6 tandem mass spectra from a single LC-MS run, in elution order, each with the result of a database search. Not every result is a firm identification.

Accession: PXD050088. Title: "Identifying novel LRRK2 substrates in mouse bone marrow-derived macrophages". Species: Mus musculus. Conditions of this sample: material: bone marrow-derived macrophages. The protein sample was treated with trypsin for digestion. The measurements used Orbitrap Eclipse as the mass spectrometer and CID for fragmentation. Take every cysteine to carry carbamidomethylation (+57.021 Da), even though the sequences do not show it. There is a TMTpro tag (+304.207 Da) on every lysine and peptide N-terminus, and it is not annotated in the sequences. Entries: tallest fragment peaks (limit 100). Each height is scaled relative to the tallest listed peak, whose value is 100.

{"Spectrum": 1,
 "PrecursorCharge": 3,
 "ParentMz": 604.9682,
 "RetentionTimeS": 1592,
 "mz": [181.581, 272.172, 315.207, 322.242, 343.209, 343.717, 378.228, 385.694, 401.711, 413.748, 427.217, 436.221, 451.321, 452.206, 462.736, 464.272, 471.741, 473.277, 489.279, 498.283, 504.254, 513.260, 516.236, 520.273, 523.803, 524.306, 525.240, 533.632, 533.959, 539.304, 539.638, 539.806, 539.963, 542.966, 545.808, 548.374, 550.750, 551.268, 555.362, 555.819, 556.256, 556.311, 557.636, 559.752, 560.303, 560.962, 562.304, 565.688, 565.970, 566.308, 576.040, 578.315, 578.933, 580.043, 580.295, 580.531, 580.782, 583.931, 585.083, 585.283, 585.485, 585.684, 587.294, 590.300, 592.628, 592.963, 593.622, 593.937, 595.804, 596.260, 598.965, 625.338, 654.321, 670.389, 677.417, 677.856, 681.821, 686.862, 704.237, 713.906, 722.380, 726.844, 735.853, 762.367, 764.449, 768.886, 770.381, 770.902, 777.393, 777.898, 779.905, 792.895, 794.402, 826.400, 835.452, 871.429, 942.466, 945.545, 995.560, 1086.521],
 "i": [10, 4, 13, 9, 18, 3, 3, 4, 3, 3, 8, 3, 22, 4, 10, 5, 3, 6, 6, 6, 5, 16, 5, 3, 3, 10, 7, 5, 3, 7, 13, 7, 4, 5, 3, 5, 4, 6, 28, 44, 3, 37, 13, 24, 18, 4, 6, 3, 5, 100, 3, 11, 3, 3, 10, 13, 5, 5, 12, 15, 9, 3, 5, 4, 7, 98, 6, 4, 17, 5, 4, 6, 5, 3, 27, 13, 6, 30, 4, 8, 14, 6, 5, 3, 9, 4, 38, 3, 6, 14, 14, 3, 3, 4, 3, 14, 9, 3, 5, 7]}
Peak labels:
* 272.172 = y2 +PR
* 343.209 = y3 +A
* 770.381 = y7
* 385.694 = y7(2+)
* 1086.521 = y11
* 871.429 = b5
* 436.221 = b5(2+)
* 942.466 = b6 +A
* 471.741 = b6(2+)
* 735.853 = b11(2+)
* 315.207 = b3-H3PO4(2+)
* 343.717 = b4-H3PO4(2+)
* 427.217 = b5-H2O(2+)
* 462.736 = b6-H2O(2+)
* 945.545 = b7-H3PO4
* 473.277 = b7-H3PO4(2+)
* 513.260 = b7-H2O(2+)
* 686.862 = b11-H3PO4(2+)
* 726.844 = b11-H2O(2+)
* 722.380 = b12-H3PO4(2+)
* 762.367 = b12-H2O(2+)
* 770.902 = b13-H3PO4(2+)
* 598.965 = parent-H2O(3+)
Proposed peptide: RVS[+79.9663]GSATPNSEAPR
Certainty: 99%
Modifications: phosphorylation on S3 | Calculated monoisotopic mass: 1811.8852 Da | Intensity explained: 21% | Bond coverage: 6 of 13 | Observed mass: 1811.883 Da

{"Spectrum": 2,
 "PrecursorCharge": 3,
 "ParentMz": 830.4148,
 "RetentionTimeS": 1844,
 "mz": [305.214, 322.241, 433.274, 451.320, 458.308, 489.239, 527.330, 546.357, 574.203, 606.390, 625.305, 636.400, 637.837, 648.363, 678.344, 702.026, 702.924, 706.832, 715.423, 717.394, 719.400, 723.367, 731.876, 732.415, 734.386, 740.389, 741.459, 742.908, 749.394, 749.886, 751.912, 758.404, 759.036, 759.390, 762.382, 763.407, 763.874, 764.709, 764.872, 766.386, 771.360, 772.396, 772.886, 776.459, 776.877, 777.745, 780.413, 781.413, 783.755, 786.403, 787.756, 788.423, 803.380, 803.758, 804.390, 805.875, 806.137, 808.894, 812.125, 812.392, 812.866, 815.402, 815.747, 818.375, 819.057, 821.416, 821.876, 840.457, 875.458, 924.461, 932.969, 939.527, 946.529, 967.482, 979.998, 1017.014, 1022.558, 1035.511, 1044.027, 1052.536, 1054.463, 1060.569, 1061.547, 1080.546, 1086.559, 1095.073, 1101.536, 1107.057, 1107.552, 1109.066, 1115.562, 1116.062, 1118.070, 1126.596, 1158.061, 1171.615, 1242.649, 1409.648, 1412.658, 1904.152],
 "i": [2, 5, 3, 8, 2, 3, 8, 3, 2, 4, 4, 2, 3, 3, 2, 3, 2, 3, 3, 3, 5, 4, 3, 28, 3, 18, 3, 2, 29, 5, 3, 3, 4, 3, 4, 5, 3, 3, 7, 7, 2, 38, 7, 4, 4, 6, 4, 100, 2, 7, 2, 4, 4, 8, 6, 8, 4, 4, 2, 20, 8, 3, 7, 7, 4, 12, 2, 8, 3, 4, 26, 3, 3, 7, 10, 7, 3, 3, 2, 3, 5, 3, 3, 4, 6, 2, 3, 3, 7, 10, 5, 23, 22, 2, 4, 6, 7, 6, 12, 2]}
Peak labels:
* 458.308 = y4
* 625.305 = y5 +S[+79.9663]
* 433.274 = b1 +Q
* 648.363 = b4 +GSA
* 719.400 = b5 +A
* 946.529 = b7 +VQ
* 1060.569 = b8 +N
* 740.389 = b13(2+)
* 875.458 = b15(2+) +NR
* 932.969 = b16(2+) +D
* 1101.536 = b19(2+) +S[+79.9663]VA
* 1158.061 = b20(2+) +L
* 527.330 = y5-H3PO4
* 637.837 = y12-H3PO4(2+)
* 1412.658 = y13-NH3
* 706.832 = y13-NH3(2+)
* 723.367 = y14-H3PO4(2+)
* 979.998 = y20-H3PO4(2+)
* 731.876 = b13-NH3(2+)
* 924.461 = b16-NH3(2+)
* 967.482 = b17-H3PO4(2+)
* 1017.014 = b18-H3PO4(2+)
* 1052.536 = b19-H3PO4(2+)
* 1109.066 = b20-H3PO4(2+)
* 305.214 = tag ion
Proposed peptide: QGSAAVQNGPAGHNRDS[+79.9663]VALR
Certainty: 99%
Modifications: phosphorylation on S17 | Calculated monoisotopic mass: 2488.2257 Da | Intensity explained: 22% | Bond coverage: 11 of 20 | Observed mass: 2488.223 Da

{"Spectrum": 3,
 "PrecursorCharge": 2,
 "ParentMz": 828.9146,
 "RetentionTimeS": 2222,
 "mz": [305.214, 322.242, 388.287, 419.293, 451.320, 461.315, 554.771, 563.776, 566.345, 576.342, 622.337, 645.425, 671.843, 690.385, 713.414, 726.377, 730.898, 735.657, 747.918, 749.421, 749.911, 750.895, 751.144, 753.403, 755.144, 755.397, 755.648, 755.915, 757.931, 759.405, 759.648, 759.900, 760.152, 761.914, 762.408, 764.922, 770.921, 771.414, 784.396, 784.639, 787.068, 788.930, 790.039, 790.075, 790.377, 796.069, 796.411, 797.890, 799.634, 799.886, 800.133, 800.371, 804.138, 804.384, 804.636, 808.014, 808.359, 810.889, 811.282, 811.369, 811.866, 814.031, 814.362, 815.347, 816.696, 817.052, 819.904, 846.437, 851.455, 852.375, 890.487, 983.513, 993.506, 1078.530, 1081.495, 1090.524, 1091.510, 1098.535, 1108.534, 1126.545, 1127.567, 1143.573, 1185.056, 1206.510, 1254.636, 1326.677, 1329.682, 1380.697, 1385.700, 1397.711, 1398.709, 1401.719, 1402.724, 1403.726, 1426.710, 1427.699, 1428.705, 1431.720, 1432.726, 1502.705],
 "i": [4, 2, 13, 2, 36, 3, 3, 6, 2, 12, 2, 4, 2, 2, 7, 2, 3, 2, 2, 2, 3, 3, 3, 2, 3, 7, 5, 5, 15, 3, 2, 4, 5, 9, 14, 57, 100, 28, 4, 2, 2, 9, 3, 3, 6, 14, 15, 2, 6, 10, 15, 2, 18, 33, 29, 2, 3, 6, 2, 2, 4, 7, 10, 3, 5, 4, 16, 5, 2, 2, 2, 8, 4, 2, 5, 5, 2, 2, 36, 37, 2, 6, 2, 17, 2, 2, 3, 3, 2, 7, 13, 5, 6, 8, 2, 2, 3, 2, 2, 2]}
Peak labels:
* 451.320 = y1 +K
* 566.345 = y2 +D
* 713.414 = y3 +F
* 1081.495 = y6 +NSS[+79.9663]
* 461.315 = b1 +R
* 576.342 = b2 +D
* 690.385 = b3 +N
* 1206.510 = b7
* 983.513 = y6-H3PO4
* 1098.535 = y7-H3PO4
* 759.405 = b4-H2O
* 846.437 = b5-H3PO4
* 993.506 = b6-H3PO4
* 1108.534 = b7-H3PO4
* 554.771 = b7-H3PO4(2+)
* 819.904 = parent-H2O(2+)
* 305.214 = tag ion
Proposed peptide: RDNSS[+79.9663]FDK
Certainty: 60%
Not ruled out: RDNS[+79.9663]SFDK - 40%
Observed mass: 1655.815 Da

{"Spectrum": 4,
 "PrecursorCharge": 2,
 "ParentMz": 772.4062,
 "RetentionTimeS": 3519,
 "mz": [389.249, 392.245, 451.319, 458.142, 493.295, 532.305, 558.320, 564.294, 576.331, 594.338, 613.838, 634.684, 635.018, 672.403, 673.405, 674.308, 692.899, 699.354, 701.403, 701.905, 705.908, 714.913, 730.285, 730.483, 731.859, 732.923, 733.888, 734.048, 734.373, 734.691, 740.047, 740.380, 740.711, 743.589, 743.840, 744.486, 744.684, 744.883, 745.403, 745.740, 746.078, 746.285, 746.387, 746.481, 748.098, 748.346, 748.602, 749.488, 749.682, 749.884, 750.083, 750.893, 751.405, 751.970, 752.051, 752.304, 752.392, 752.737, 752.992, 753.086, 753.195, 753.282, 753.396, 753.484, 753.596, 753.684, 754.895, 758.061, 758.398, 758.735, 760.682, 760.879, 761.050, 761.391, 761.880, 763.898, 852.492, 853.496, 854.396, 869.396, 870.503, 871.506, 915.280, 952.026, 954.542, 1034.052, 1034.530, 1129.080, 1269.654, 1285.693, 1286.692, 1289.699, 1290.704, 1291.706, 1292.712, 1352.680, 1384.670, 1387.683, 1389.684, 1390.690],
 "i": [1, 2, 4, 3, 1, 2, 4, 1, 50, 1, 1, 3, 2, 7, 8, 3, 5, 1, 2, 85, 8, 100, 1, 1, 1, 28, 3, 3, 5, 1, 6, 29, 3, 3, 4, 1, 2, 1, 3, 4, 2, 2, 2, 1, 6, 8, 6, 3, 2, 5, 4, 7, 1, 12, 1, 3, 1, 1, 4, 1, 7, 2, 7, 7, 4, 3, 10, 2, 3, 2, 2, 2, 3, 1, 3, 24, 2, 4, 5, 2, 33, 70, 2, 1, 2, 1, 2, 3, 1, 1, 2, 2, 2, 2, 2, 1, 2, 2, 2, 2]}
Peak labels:
* 389.249 = y3 +ITR
* 672.403 = y6 +PSV
* 870.503 = y8 +PT
* 392.245 = b1 +S
* 493.295 = b2 +T
* 674.308 = b3 +T[+79.9663]
* 558.320 = y5-NH3
* 852.492 = y8-H2O
* 576.331 = b3-H3PO4
* 854.396 = b5-H2O
* 763.898 = parent-NH3(2+)
Proposed peptide: STT[+79.9663]PTPSVITR
Certainty: 95%
Modifications: phosphorylation on T3 | Calculated monoisotopic mass: 1542.7979 Da | Intensity explained: 19% | Bond coverage: 5 of 10 | Observed mass: 1542.798 Da

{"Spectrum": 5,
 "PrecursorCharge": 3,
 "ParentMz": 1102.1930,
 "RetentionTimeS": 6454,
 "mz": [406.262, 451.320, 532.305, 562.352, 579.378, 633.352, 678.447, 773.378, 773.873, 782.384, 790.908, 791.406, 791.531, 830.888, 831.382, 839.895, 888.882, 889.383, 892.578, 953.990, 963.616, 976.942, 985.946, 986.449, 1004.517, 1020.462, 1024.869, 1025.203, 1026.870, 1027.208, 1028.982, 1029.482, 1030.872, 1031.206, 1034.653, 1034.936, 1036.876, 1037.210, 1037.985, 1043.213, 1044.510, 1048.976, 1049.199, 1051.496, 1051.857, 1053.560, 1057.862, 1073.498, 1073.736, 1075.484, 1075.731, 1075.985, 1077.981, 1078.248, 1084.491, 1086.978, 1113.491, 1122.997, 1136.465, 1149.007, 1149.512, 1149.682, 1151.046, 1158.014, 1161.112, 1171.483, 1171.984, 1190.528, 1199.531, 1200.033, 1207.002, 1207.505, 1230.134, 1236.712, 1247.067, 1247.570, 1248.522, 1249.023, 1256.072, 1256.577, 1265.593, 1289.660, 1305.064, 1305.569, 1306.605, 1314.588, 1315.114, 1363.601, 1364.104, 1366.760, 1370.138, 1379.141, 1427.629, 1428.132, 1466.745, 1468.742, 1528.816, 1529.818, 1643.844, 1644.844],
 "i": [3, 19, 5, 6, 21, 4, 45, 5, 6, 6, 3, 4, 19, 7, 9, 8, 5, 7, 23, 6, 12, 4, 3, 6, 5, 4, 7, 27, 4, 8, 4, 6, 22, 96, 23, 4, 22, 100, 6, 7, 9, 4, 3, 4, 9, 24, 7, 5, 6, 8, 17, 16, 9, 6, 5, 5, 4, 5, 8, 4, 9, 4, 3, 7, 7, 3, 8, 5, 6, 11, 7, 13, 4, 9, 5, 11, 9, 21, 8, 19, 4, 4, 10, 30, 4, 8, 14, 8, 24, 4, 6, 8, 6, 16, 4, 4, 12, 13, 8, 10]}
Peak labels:
* 451.320 = y1 +K
* 579.378 = y2 +Q
* 678.447 = y3 +V
* 791.531 = y4 +I
* 892.578 = y5 +T
* 963.616 = y6 +A
* 1034.653 = y7 +A
* 1149.682 = y8 +D
* 1236.712 = y9 +S
* 1528.816 = y11 +YE
* 1643.844 = y12 +D
* 406.262 = b1 +T
* 888.882 = b10(2+)
* 1034.936 = b12(2+) +YE
* 1171.483 = b15(2+) +SDA
* 1207.002 = b16(2+) +A
* 1363.601 = b19(2+) +TIV
* 1427.629 = b20(2+) +Q
* 562.352 = y2-NH3
* 532.305 = b3-H3PO4
* 633.352 = b4-H3PO4
* 782.384 = b9-H3PO4(2+)
* 839.895 = b10-H3PO4(2+)
* 985.946 = b12-H3PO4(2+)
* 1086.978 = b14-H3PO4(2+)
* 1158.014 = b16-H3PO4(2+)
* 1248.522 = b17-H2O(2+)
* 1249.023 = b17-NH3(2+)
* 1305.064 = b18-H2O(2+)
* 889.383 = b10(2+) isotope
* 986.449 = b12-H3PO4(2+) isotope
* 1171.984 = b15(2+) isotope
* 1207.505 = b16(2+) isotope
* 1305.569 = b18-H2O(2+) isotope
* 1364.104 = b19(2+) isotope
* 1428.132 = b20(2+) isotope
* 1529.818 = y11 isotope
* 1644.844 = y12 isotope
Proposed peptide: TGS[+79.9663]TS[+79.9663]SKEDDYESDAATIVQK
Certainty: 45%
Not ruled out: TGS[+79.9663]TSS[+79.9663]KEDDYESDAATIVQK - 30%; TGSTS[+79.9663]S[+79.9663]KEDDYESDAATIVQK - 10%; TGST[+79.9663]S[+79.9663]SKEDDYESDAATIVQK - 5%
Observed mass: 3303.557 Da

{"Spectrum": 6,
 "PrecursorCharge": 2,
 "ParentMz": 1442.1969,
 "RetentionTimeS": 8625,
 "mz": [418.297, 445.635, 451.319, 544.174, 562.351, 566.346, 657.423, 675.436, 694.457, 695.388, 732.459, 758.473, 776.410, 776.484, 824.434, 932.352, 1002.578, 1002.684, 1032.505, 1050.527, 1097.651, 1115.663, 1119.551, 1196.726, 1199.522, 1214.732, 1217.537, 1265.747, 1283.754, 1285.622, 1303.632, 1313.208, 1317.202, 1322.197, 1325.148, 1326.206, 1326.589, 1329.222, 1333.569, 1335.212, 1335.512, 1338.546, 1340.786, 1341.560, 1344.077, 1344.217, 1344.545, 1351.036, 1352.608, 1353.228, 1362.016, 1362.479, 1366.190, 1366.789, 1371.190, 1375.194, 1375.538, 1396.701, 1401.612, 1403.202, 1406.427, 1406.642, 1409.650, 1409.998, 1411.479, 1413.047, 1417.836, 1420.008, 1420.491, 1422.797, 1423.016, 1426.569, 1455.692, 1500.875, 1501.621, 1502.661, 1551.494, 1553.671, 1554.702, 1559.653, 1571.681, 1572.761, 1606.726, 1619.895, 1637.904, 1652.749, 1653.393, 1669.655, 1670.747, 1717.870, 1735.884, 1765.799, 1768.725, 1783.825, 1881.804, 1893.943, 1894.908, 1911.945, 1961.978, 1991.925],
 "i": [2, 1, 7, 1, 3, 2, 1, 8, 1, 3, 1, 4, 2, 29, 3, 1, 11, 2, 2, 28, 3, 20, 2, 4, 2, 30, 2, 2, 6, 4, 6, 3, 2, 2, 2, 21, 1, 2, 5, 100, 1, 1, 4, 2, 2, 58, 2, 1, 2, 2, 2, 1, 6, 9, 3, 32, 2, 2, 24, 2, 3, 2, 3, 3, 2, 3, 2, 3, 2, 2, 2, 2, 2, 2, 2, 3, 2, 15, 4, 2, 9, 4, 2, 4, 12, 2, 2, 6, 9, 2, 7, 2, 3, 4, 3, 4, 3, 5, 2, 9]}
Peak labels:
* 451.319 = y1 +K
* 566.346 = y2 +D
* 695.388 = y3 +E
* 824.434 = y4 +E
* 1050.527 = y6 +PE
* 1217.537 = y7 +S[+79.9663]
* 1401.612 = y9 +PS
* 1502.661 = y10 +T
* 1669.655 = y11 +S[+79.9663]
* 1768.725 = y12 +V
* 1881.804 = y13 +I
* 418.297 = b1 +L
* 562.351 = b3 +GS
* 675.436 = b4 +L
* 776.484 = b5 +T
* 1002.578 = b7 +PE
* 1115.663 = b8 +I
* 1214.732 = b9 +V
* 1032.505 = y6-H2O
* 1119.551 = y7-H3PO4
* 1199.522 = y7-H2O
* 1303.632 = y9-H3PO4
* 1571.681 = y11-H3PO4
* 1670.747 = y12-H3PO4
* 1783.825 = y13-H3PO4
* 657.423 = b4-H2O
* 758.473 = b5-H2O
* 1097.651 = b8-H2O
* 1196.726 = b9-H2O
* 1283.754 = b10-H3PO4
* 1735.884 = b14-H3PO4
* 1961.978 = b16-H3PO4
Proposed peptide: LGSLTPEIVS[+79.9663]TPSS[+79.9663]PEEEDK
Certainty: 70%
Not ruled out: LGSLTPEIVST[+79.9663]PSS[+79.9663]PEEEDK - 25%
Observed mass: 2882.379 Da